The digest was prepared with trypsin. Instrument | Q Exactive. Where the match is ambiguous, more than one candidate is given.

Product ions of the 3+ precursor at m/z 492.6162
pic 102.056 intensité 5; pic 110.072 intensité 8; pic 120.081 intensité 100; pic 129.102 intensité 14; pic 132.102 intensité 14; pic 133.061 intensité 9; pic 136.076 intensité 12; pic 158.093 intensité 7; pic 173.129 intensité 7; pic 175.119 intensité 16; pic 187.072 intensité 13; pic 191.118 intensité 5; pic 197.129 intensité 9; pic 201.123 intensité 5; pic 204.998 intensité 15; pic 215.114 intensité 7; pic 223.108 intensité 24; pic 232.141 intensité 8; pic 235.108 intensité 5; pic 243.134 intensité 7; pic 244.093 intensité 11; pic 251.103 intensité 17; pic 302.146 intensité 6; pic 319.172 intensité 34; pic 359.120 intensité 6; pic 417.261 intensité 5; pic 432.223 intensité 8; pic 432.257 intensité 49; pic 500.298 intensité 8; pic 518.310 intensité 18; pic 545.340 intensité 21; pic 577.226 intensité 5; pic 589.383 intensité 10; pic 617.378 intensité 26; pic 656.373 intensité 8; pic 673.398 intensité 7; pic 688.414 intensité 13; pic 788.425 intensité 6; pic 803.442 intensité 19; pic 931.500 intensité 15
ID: RFLTVADQLLSGR - 99%
PTMs: none | Precursor mass error: +0.8 ppm | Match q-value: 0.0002
Fragment matches: imm F = 120.081, y4 = 432.257, y3 = 319.172, b5 = 617.378, y5 = 545.340, b7 = 803.442, b4 = 518.310, y1 = 175.119, b8 = 931.500, internal AD = 187.072, b6 = 688.414, internal DQ = 244.093, a5 = 589.383, y2 = 232.141, b4-H2O = 500.298, y6-NH3 = 656.373, y2-NH3 = 215.114, internal TV-CO = 173.129, y6 = 673.398, y1-NH3 = 158.093, y3-NH3 = 302.146, y7 = 788.425, b3 = 417.261, internal TV = 201.123